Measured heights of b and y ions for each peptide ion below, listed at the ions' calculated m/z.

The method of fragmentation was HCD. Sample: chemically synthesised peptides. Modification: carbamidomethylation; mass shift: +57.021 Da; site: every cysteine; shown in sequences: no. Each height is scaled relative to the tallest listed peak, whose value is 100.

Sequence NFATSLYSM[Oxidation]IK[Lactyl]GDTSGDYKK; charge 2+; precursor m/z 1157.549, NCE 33
262.12	100	b2
275.21	20	y2
333.16	79	b3
438.27	39	y3
610.32	29	y5
697.35	27	y6
797.38	13	b7
798.40	65	y7
970.45	93	y9
1170.56	62	y10
1283.65	49	y11
1517.72	40	y13
1617.75	27	b14
1680.78	17	y14

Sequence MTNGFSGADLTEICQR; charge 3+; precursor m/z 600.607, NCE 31
175.12	49	y1
232.11	12	y3^2+
233.10	26	b2
288.65	5	y4^2+
303.18	14	y2
347.14	1	b3
403.69	2	y6^2+
463.21	81	y3
553.27	2	y9^2+
576.29	88	y4
705.33	100	y5
766.32	4	b8
806.38	61	y6
919.47	23	y7
1034.49	9	y8
1095.48	1	b11
1105.53	1	y9
1162.55	1	y10
1249.58	3	y11

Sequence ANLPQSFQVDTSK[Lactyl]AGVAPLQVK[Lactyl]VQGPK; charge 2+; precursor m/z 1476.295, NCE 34
186.09	24	b2
244.17	14	y2
299.17	19	b3
301.19	36	y3
396.22	6	b4
429.25	47	y4
524.28	6	b5
528.31	45	y5
728.43	53	y6
758.38	7	b7
827.50	27	y7
886.44	9	b8
955.56	18	y8
1165.69	100	y10
1236.73	79	y11
1335.80	9	y12
1392.82	44	y13
1463.86	31	y14
1663.97	8	y15
1751.01	11	y16
1967.08	11	y18

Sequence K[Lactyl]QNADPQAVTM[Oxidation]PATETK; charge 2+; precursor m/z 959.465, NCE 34
147.11	29	y1
248.16	100	y2
329.18	13	b2
443.22	43	b3
514.26	9	b4
629.29	15	b5

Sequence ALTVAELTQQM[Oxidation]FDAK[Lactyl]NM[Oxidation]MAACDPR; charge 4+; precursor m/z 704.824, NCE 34
175.12	8	y1
185.13	10	b2
272.17	100	y2
286.18	9	b3
385.24	1	b4
734.30	1	y12^2+
925.45	2	b16^2+
998.97	1	b17^2+
1266.06	1	y21^2+